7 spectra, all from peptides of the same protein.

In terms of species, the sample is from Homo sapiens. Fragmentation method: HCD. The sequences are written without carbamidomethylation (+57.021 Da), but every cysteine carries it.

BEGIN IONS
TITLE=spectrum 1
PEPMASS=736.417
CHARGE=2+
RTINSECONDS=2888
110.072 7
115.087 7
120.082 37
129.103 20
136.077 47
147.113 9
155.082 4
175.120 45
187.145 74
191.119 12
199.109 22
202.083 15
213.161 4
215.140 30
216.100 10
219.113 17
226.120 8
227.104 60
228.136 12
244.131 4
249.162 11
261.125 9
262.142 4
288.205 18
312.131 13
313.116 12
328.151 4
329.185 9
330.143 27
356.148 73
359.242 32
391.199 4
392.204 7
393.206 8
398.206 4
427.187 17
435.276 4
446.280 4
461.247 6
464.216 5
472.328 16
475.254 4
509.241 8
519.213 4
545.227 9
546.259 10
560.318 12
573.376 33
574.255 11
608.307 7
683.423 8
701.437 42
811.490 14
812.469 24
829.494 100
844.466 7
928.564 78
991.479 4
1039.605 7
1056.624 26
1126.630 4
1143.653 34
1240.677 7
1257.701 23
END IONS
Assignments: 175.120 -> y1 +R, 288.205 -> y2 +L, 359.242 -> y3 +A, 472.328 -> y4 +I, 573.376 -> y5 +T, 701.437 -> y6 +Q, 829.494 -> y7 +Q, 928.564 -> y8 +V, 1056.624 -> y9 +Q, 1143.653 -> y10 +S, 1257.701 -> y11 +N, 215.140 -> b2 +TL, 329.185 -> b3 +N, 683.423 -> y6-18, 811.490 -> y7-18, 812.469 -> y7-17, 1039.605 -> y9-17, 1126.630 -> y10-17, 1240.677 -> y11-17, 398.206 -> b4-18, 187.145 -> a2, 202.083 -> internal NS, 216.100 -> internal SQ, 228.136 -> internal LN, 312.131 -> internal NSQ-18, 330.143 -> internal NSQ
Hits: {"TLNSQVQQTIALR": "99%"}

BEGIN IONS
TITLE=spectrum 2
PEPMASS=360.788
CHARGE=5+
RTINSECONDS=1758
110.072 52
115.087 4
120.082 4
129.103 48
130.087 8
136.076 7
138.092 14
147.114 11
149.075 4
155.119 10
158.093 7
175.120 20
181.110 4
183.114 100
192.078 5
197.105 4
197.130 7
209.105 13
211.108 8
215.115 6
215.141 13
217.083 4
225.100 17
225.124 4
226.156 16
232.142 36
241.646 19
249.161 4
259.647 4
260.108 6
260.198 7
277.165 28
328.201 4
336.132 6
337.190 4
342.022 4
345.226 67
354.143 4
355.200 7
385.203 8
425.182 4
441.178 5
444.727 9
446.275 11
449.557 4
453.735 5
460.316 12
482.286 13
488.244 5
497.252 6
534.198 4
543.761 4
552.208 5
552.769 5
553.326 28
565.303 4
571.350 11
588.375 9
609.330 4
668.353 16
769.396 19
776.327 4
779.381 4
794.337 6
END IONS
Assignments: 175.120 -> y1 +R, 232.142 -> y2 +G, 345.226 -> y3 +L, 482.286 -> y4 +H, 241.646 -> y4(2+), 553.326 -> y5 +A, 277.165 -> y5(2+), 668.353 -> y6 +D, 769.396 -> y7 +T, 385.203 -> y7(2+), 453.735 -> y8(2+) +H, 497.252 -> y9(2+) +S, 211.108 -> b2 +(-17.03)-QV, 565.303 -> b5 +PKE, 158.093 -> y1-17, 215.115 -> y2-17, 328.201 -> y3-17, 444.727 -> y8-18(2+), 488.244 -> y9-18(2+), 552.769 -> y10-18(2+), 183.114 -> a2, 181.110 -> internal AH-28, 197.105 -> internal SH-28, 197.130 -> internal VP, 209.105 -> internal AH, 217.083 -> internal ES, 225.100 -> internal SH, 226.156 -> internal PK, 336.132 -> internal ESH-18, 337.190 -> internal PKE-18, 354.143 -> internal ESH, 355.200 -> internal PKE, 425.182 -> internal HTDA, 441.178 -> internal SHTD, 110.072 -> immonium H
Hits: {"(-17.03)-QVPKELESHTDAHLGR": "99%"}

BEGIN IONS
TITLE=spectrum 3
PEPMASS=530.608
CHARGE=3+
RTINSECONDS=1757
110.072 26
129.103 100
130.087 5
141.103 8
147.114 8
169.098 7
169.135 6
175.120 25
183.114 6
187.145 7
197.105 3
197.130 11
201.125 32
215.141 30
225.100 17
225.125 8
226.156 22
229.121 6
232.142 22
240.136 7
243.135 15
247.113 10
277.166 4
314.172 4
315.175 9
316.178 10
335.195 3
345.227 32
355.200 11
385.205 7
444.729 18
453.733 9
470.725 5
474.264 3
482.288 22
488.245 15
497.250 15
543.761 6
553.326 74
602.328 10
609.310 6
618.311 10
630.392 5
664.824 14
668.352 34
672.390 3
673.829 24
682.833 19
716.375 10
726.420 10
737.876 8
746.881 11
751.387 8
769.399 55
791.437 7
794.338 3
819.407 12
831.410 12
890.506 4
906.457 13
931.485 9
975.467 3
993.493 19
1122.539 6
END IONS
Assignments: 175.120 -> y1 +R, 232.142 -> y2 +G, 345.227 -> y3 +L, 482.288 -> y4 +H, 553.326 -> y5 +A, 277.166 -> y5(2+), 668.352 -> y6 +D, 769.399 -> y7 +T, 385.205 -> y7(2+), 906.457 -> y8 +H, 453.733 -> y8(2+), 993.493 -> y9 +S, 497.250 -> y9(2+), 1122.539 -> y10 +E, 618.311 -> y11(2+) +L, 682.833 -> y12(2+) +E, 746.881 -> y13(2+) +K, 226.156 -> b2 +PK, 355.200 -> b3 +E, 751.387 -> y7-18, 444.729 -> y8-18(2+), 488.245 -> y9-18(2+), 609.310 -> y11-18(2+), 673.829 -> y12-18(2+), 737.876 -> y13-18(2+), 169.098 -> b3-18(2+), 197.105 -> internal SH-28, 215.141 -> internal EL-28, 225.100 -> internal SH, 225.125 -> internal EL-18, 243.135 -> internal EL, 110.072 -> immonium H
Hits: {"PKELESHTDAHLGR": "99%"}

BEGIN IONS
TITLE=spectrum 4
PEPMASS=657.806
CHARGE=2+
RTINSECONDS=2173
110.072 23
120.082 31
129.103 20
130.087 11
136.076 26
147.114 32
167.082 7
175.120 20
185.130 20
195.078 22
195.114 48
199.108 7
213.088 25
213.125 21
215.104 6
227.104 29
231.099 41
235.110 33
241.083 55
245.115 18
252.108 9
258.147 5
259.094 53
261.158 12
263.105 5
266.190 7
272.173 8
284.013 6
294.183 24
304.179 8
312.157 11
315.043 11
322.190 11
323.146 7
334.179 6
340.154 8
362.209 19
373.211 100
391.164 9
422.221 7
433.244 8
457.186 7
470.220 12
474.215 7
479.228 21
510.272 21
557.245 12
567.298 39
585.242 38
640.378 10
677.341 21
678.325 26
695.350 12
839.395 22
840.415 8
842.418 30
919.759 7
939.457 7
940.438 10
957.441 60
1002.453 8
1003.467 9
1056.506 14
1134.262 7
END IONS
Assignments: 147.114 -> y1 +K, 373.211 -> y3 +PE, 510.272 -> y4 +H, 567.298 -> y5 +G, 695.350 -> y6 +Q, 842.418 -> y7 +F, 957.441 -> y8 +N(+0.98), 479.228 -> y8(2+), 1056.506 -> y9 +V, 259.094 -> b2 +EE, 129.103 -> y1-18, 130.087 -> y1-17, 258.147 -> y2-18, 677.341 -> y6-18, 678.325 -> y6-17, 470.220 -> y8-18(2+), 241.083 -> b2-18, 340.154 -> b3-18, 231.099 -> a2, 199.108 -> internal PE-28, 215.104 -> internal VN(+0.98), 227.104 -> internal PE, 235.110 -> internal N(+0.98)F-28, 263.105 -> internal N(+0.98)F, 323.146 -> internal QGH, 391.164 -> internal N(+0.98)FQ, 110.072 -> immonium H, 120.082 -> immonium F
Hits: {"EEVN(+0.98)FQGHPEK": "99%"}

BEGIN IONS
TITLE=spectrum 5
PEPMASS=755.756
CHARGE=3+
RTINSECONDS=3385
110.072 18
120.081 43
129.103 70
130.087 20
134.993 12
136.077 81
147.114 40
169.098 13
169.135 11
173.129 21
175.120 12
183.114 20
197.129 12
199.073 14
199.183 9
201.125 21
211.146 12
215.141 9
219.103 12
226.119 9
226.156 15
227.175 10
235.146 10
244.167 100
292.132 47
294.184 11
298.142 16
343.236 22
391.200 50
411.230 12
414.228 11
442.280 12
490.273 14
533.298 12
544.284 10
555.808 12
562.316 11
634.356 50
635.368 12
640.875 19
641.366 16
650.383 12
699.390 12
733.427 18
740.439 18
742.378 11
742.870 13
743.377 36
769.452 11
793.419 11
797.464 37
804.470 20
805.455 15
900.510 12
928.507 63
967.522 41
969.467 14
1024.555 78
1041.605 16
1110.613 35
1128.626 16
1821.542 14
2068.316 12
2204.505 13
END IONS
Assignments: 147.114 -> y1 +K, 244.167 -> y2 +P, 343.236 -> y3 +V, 634.356 -> y5 +YQ, 733.427 -> y6 +V, 804.470 -> y7 +A, 967.522 -> y8 +Y, 1024.555 -> y9 +G, 740.439 -> b6, 797.464 -> b7 +G, 928.507 -> b8 +M, 1041.605 -> b9 +L, 1128.626 -> b10 +S, 129.103 -> y1-18, 130.087 -> y1-17, 226.156 -> y2-18, 1110.613 -> b10-18, 555.808 -> b10-18(2+), 640.875 -> b12-18(2+), 641.366 -> b12-17(2+), 169.135 -> internal VP-28, 173.129 -> internal LS-28, 183.114 -> internal LS-18, 197.129 -> internal VP, 201.125 -> internal LS, 292.132 -> internal YQ, 391.200 -> internal VYQ, 136.077 -> immonium Y
Hits: {"RKRIGQ(+0.98)GMLSIGYAVYQVPK": "90%"}

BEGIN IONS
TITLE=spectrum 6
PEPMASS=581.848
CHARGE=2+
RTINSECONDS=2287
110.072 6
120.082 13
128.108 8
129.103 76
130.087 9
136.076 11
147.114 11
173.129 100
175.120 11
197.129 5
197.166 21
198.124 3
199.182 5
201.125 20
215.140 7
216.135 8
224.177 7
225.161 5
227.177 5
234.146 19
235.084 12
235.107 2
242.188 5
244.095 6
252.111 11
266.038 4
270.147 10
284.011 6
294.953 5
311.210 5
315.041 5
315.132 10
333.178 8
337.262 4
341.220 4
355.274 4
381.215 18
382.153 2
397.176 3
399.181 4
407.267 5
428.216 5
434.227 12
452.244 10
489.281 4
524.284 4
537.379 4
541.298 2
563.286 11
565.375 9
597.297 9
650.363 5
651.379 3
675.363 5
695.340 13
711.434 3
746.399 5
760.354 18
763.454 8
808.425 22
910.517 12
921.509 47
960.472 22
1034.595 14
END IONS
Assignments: 147.114 -> y1 +K, 234.146 -> y2 +S, 381.215 -> y3 +F, 695.340 -> y6 +NEA, 808.425 -> y7 +L, 921.509 -> y8 +L, 1034.595 -> y9 +I, 242.188 -> b2 +KI, 355.274 -> b3 +L, 129.103 -> y1-18, 130.087 -> y1-17, 216.135 -> y2-18, 563.286 -> y5-18, 224.177 -> b2-18, 225.161 -> b2-17, 337.262 -> b3-18, 565.375 -> b5-17, 315.132 -> internal NEA, 341.220 -> internal LLN, 428.216 -> internal LNEA, 120.082 -> immonium F
Hits: {"KILLNEAFSK": "99%"}

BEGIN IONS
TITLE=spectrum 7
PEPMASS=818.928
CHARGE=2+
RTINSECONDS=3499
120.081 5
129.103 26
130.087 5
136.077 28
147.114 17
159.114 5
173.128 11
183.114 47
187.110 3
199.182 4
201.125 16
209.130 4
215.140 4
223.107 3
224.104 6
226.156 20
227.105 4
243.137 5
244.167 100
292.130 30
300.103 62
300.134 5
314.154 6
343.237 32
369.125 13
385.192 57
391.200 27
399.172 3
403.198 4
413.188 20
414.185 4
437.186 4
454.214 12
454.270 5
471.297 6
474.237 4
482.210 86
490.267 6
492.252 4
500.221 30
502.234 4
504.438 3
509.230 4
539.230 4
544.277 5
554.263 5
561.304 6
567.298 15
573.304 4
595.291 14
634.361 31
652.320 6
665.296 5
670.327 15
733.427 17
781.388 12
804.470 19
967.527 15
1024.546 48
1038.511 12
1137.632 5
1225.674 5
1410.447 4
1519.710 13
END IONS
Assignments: 147.114 -> y1 +K, 244.167 -> y2 +P, 343.237 -> y3 +V, 471.297 -> y4 +Q, 634.361 -> y5 +Y, 733.427 -> y6 +V, 804.470 -> y7 +A, 967.527 -> y8 +Y, 1024.546 -> y9 +G, 1137.632 -> y10 +I, 300.103 -> b3 +(-17.03)-QGM, 413.188 -> b4 +L, 500.221 -> b5 +S, 670.327 -> b7 +IG, 129.103 -> y1-18, 130.087 -> y1-17, 226.156 -> y2-18, 454.270 -> y4-17, 482.210 -> b5-18, 595.291 -> b6-18, 652.320 -> b7-18, 385.192 -> a4, 173.128 -> internal LS-28, 183.114 -> internal LS-18, 201.125 -> internal LS, 292.130 -> internal YQ, 391.200 -> internal VYQ, 490.267 -> internal VYQV, 136.077 -> immonium Y
Hits: {"(-17.03)-QGMLSIGYAVYQVPK": "99%"}

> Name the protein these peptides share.
Calpain-8 (CAPN8, A6NHC0).

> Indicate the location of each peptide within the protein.
EEVNFQGHPEK (270-280), RKRIGQGMLSIGYAVYQVPK (421-440), QGMLSIGYAVYQVPK (426-440), QVPKELESHTDAHLGR (437-452), PKELESHTDAHLGR (439-452), KILLNEAFSK (557-566), TLNSQVQQTIALR (640-652).

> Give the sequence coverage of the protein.
Residue count: 66 covered of 703 total (9%).